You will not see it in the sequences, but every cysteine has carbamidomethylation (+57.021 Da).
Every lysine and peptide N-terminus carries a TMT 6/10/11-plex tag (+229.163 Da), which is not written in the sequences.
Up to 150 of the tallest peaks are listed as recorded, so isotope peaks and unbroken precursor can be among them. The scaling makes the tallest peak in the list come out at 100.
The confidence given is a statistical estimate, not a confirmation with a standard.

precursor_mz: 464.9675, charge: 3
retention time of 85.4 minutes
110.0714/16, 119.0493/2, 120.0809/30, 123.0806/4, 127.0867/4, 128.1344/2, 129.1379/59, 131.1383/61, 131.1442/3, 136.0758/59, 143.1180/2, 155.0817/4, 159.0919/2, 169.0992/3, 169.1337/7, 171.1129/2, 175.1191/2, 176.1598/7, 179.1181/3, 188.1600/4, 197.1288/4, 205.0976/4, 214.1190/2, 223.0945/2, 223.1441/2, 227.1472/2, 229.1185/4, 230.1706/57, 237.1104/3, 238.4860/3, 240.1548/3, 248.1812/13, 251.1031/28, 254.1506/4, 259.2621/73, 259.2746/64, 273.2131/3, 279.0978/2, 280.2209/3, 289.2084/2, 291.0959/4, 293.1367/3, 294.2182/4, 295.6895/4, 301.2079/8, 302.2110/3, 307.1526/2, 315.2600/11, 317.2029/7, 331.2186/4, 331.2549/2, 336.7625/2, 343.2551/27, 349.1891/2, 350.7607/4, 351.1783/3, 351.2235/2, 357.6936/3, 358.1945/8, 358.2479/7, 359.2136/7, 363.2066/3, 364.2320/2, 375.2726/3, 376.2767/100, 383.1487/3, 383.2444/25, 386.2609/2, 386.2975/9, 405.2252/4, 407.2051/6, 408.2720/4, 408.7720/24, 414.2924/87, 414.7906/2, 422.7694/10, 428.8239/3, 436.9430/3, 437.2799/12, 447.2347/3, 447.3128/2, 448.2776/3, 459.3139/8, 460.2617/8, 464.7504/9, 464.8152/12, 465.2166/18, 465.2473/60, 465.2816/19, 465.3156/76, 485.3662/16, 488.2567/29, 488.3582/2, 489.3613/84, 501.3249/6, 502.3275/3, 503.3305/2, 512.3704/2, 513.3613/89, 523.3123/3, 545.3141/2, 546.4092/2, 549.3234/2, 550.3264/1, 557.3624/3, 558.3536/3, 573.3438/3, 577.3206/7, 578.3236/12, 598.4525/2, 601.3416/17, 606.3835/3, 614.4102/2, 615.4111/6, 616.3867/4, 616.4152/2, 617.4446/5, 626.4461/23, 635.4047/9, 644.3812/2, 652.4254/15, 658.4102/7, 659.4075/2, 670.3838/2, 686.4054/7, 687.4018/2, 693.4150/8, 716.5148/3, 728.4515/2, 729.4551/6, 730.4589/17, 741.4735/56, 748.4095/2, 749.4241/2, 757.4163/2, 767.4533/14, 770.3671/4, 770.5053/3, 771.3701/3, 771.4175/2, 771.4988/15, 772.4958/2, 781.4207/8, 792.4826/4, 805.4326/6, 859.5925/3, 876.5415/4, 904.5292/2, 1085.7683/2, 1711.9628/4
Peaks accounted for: 376.2767 y1+ +K | 489.3613 y2+ +L | 652.4254 y3+ +Y | 767.4533 y4+ +N[+0.9840] | 343.2551 b1+ +L | 414.2924 b2+ +A | 513.3613 b3+ +V | 626.4461 b4+ +L | 741.4735 b5+ +N[+0.9840] | 904.5292 b6+ +Y | 635.4047 y3-NH3+ | 315.2600 a1+ | 386.2975 a2+ | 485.3662 a3+ | 598.4525 a4+ | 876.5415 a6+ | 143.1180 AV-CO internal | 171.1129 AV internal | 229.1185 LN[+0.9840] internal | 251.1031 N[+0.9840]Y-CO internal | 279.0978 N[+0.9840]Y internal | 136.0758 imm(Y) | 230.1706 tag ion | 128.1344 tag reporter | 129.1379 tag reporter | 131.1383 tag reporter | 131.1442 tag reporter
Leading candidate: LAVLN[+0.9840]YLK (prob. 0.99)
Mass error: +0.9 ppm; Intensity explained: 47%; Species: Bacillus subtilis; Neutral mass: 1391.881 Da; Residues whose order the peaks leave open: none

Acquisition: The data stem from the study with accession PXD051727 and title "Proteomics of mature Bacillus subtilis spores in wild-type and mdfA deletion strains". Sample organism: Bacillus subtilis PY79. Sample details: strain: PY79; material: mature spores; extract: high pH reversed-phase peptide fraction; fraction: 6. The digestion used trypsin. The instrument was Orbitrap Fusion.